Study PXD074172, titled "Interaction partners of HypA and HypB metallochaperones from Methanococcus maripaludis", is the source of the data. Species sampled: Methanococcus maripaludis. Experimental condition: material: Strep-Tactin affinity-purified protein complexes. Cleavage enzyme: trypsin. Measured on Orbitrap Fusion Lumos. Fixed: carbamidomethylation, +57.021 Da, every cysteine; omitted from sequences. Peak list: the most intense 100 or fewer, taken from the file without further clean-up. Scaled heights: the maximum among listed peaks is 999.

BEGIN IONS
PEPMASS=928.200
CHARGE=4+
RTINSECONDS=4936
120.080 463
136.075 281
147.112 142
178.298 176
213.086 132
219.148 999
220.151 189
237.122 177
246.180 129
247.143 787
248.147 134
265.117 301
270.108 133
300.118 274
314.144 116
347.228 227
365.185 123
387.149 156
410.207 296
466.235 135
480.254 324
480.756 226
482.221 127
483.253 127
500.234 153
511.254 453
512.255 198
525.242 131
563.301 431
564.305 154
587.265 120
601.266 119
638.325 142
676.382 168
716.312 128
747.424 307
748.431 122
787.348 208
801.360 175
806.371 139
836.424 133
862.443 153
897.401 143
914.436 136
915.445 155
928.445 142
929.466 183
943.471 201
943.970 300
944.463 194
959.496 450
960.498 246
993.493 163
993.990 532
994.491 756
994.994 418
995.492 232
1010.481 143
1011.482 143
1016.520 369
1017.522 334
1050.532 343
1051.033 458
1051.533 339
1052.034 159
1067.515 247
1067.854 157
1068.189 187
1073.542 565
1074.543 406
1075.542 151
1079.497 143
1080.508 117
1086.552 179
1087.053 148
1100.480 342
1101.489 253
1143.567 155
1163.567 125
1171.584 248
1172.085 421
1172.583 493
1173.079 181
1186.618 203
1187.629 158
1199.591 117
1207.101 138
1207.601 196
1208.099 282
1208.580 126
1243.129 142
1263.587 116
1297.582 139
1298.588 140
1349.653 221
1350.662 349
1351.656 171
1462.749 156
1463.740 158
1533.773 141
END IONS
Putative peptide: FVYTPSDSLSEAAGNAITGASHAIM[Dioxidation]IGGPDAISETVK (prob. 90%)
Modified residues: dioxidation on M25; Intensity explained: 78%; Bond coverage: 24 of 36; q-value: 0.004; Taxon: Methanococcus maripaludis; Residues the ladder does not order: F1-V2, P5-S8, S10-A12, G14-A16, G19-H22, S33-E34
Annotation: 120.08 is F immonium; 136.08 is Y immonium; 147.11 is y_1; 213.09 is internal-PD; 219.15 is a_2; 220.15 is a_2 13C; 237.12 is internal-YT-CO; 246.18 is y_2; 247.14 is b_2; 248.15 is b_2 13C; 265.12 is internal-YT; 270.11 is internal-GPD; 300.12 is internal-PSD; 314.14 is internal-AAGN; 347.23 is y_3; 387.15 is internal-PSDS; 410.21 is b_3; 480.25 is y_9 2+; 480.76 is y_9 2+ 13C; 500.23 is internal-PSDSL; 511.25 is b_4; 512.26 is b_4 13C; 563.30 is y_5; 564.31 is y_5 13C; 587.27 is internal-PSDSLS; 676.38 is y_6; 747.42 is y_7; 748.43 is y_7 13C; 862.44 is y_8; 897.40 is b_8; 943.47 is y_19 2+; 943.97 is y_19 2+ 13C; 944.46 is y_19 2+ 13C2; 959.50 is y_9; 960.50 is y_9 13C; 993.99 is y_20 2+; 994.49 is y_20 2+ 13C; 994.99 is y_20 2+ 13C2; 995.49 is y_20 2+ 13C3; 1010.48 is b_9; 1011.48 is b_9 13C; 1016.52 is y_10; 1017.52 is y_10 13C; 1050.53 is y_21 2+; 1051.03 is y_21 2+ 13C; 1051.53 is y_21 2+ 13C2; 1052.03 is y_21 2+ 13C3; 1073.54 is y_11; 1074.54 is y_11 13C; 1075.54 is y_11 13C2; 1079.50 is b_10-H2O; 1080.51 is b_10-H2O 13C; 1171.58 is y_24 2+; 1172.09 is y_24 2+ 13C; 1172.58 is y_24 2+ 13C2; 1173.08 is y_24 2+ 13C3; 1186.62 is y_12; 1187.63 is y_12 13C; 1207.10 is y_25 2+; 1207.60 is y_25 2+ 13C; 1208.10 is y_25 2+ 13C2; 1297.58 is b_12; 1298.59 is b_12 13C; 1349.65 is y_13; 1350.66 is y_28 2+; 1462.75 is y_14; 1463.74 is y_14 13C; 1533.77 is y_15